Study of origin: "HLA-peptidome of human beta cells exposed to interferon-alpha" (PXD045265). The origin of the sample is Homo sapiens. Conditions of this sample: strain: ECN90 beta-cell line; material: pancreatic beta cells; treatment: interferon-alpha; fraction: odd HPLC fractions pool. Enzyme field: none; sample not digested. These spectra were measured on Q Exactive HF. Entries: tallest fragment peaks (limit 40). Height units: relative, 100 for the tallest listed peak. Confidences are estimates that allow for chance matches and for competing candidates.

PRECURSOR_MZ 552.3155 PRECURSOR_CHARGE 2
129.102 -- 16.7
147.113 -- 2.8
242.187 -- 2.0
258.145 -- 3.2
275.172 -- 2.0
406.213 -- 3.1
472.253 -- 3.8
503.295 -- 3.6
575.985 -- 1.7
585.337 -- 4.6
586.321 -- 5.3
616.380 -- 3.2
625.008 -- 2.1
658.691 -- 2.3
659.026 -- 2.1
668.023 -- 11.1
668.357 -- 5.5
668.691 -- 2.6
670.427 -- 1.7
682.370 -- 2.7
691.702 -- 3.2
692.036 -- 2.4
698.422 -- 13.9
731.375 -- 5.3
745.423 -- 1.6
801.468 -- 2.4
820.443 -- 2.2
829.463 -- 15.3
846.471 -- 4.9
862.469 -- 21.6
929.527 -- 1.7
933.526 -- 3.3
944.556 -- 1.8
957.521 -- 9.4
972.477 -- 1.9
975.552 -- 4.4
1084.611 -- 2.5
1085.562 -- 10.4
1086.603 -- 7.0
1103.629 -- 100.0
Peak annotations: {"y1 +K": 147.11, "y2 +Q": 275.17, "y3 +M": 406.21, "b4": 472.25, "b5 +I": 585.34, "b6 +I": 698.42, "b7 +M": 829.46, "b8 +Q": 957.52, "y1-H2O": 129.10, "y2-NH3": 258.15, "a6": 670.43, "a7": 801.47, "a8": 929.53, "precursor": 1103.63}
Call: RVTDIIMQK
Assignment confidence: almost certain, 99%
Other candidates: nothing close
Modifications: none
Mass error: -0.4 ppm
Matched intensity: 61%
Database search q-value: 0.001
Neutral mass: 1102.616 Da